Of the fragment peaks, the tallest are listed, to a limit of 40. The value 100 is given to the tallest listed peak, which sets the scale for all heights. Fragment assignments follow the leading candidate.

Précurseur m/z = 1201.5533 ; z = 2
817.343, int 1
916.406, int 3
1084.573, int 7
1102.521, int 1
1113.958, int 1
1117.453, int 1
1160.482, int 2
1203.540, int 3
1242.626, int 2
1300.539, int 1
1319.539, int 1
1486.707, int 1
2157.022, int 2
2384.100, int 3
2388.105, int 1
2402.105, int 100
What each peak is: 817.343 -> b7+ | 916.406 -> b8+ | 1084.573 -> y11+ | 1160.482 -> b10+ | 1242.626 -> y13+ | 1300.539 -> b12-H2O+ | 1486.707 -> y15+ | 2402.105 -> prec+
Leading candidate: EAEGEVW(ox)VDESAPINDATSAAPK
Posterior probability: 35%
Runners-up: other, 65%
Precursor neutral mass: 2401.092 Da

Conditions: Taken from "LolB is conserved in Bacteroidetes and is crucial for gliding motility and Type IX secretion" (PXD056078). Taxonomy: Flavobacterium johnsoniae. The peptides come from proteins digested with trypsin. Spectrometer: timsTOF Pro.